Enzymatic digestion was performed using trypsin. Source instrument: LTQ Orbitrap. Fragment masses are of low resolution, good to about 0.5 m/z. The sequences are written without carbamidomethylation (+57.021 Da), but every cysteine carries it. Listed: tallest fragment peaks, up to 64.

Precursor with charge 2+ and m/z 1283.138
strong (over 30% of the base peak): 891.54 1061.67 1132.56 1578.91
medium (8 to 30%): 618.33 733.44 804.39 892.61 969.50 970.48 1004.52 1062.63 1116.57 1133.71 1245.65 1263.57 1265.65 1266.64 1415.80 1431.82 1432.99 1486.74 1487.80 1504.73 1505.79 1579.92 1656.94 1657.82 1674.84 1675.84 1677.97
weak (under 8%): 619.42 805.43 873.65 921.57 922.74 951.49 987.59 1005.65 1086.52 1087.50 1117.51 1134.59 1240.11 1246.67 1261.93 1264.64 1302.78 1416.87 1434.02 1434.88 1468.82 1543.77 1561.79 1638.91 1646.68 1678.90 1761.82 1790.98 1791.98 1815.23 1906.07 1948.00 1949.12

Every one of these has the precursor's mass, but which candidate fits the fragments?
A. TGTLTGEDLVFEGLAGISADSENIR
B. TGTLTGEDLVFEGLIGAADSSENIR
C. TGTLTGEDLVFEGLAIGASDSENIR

Answer: A, TGTLTGEDLVFEGLAGISADSENIR. Matching b and y ions: 23 for A, 16 for B and 19 for C.

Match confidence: 99%
Identified fragments:
| m/z | ion |
|---|---|
| 891.54 | y8 |
| 1061.67 | y10 |
| 1578.91 | y15 |
| 1132.56 | y11 |
| 1579.92 | y15 iso1 |
| 892.61 | y8 iso1 |
| 1674.84 | b17 |
| 1656.94 | b17-H2O |
| 1675.84 | b17 iso1 |
| 1062.63 | y10 iso1 |
| 618.33 | y5 |
| 1486.74 | b15-H2O |
| 1504.73 | b15 |
| 1245.65 | y12 |
| 969.50 | b10-H2O |
| 1133.71 | y11 iso1 |
| 804.39 | y7 |
| 1431.82 | y14 |
| 1657.82 | b17-H2O iso1 |
| 1415.80 | b14-H2O |
| 1487.80 | b15-H2O iso1 |
| 1263.57 | b12 |
| 1432.99 | y14 iso1 |
| 1505.79 | b15 iso1 |
| 1004.52 | y9 |
| 1116.57 | b11-H2O |
| 733.44 | y6 |
| 970.48 | b10-H2O iso1 |
| 1677.97 | y16 |
| 1948.00 | b20 |
| 987.59 | b10 |
| 1790.98 | y17 |
| 1246.67 | y12 iso1 |
| 1416.87 | b14-H2O iso1 |
| 1678.90 | y16 iso1 |
| 1543.77 | b16-H2O |
| 1761.82 | b18 |
| 1791.98 | y17 iso1 |
| 1264.64 | b12 iso1 |
| 1906.07 | y18 |
| 1949.12 | b20 iso1 |
| 1134.59 | b11 |
| 1005.65 | y9 iso1 |
| 805.43 | y7 iso1 |
| 619.42 | y5 iso1 |